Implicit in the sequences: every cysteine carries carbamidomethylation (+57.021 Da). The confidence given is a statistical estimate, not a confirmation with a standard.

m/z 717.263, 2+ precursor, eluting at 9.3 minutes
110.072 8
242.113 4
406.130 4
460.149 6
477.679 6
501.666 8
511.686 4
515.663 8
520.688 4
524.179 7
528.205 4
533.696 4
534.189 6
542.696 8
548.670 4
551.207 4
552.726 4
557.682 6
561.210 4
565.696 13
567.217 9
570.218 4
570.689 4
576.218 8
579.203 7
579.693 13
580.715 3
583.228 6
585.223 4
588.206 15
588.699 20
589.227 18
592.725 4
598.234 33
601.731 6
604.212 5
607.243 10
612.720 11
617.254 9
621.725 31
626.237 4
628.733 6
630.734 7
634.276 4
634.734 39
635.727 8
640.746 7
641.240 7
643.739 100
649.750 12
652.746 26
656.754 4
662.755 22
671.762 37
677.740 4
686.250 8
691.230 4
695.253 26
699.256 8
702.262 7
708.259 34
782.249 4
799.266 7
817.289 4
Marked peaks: nothing assigned
Candidates: none found
Measured neutral mass: 1432.511 Da

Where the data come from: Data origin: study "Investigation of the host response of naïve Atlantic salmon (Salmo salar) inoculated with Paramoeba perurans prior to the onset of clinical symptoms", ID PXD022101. The sample material stems from Salmo salar. Recorded for this sample: material: blood serum. The peptides come from proteins digested with trypsin. Spectra were recorded on Q Exactive using HCD fragmentation.